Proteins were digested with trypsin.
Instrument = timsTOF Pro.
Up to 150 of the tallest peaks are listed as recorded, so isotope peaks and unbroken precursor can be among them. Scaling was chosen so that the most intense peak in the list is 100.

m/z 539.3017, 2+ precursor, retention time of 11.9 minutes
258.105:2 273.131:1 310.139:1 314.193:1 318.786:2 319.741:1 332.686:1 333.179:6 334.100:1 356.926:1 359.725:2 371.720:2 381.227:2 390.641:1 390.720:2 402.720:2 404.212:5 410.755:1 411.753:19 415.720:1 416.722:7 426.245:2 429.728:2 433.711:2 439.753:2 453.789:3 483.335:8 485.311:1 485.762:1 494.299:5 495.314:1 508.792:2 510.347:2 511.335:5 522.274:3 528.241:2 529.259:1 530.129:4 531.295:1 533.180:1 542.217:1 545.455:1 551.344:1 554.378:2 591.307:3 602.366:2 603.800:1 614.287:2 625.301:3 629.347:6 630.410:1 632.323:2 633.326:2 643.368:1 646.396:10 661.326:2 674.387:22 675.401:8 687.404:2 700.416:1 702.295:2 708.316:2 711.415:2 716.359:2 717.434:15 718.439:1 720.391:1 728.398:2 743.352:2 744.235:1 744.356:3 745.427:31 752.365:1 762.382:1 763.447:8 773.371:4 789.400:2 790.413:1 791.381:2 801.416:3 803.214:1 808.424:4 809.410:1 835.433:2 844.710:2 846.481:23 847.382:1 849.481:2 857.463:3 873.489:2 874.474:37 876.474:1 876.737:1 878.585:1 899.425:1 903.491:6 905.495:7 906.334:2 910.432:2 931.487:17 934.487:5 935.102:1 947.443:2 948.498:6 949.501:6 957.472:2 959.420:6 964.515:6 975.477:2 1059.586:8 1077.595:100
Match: IRQLYAEGK, secure
Formula: C48H80N14O14
Share of listed intensity explained: 58%
Backbone bonds with an ion: 7 of 8
Precursor neutral mass: 1076.589 Da
Stretches of unproven order: Q3-L4
Peak identities: {"333.18": "y3", "404.21": "y4", "808.42": "y7", "964.52": "y8", "511.34": "b4", "674.39": "b5", "745.43": "b6", "874.47": "b7", "931.49": "b8", "790.41": "y7-18", "791.38": "y7-17", "381.23": "b3-17", "494.30": "b4-17", "728.40": "b6-17", "857.46": "b7-17", "483.34": "a4", "646.40": "a5", "717.43": "a6", "846.48": "a7", "1077.60": "precursor", "258.11": "int. AEG", "718.44": "a6 iso1"}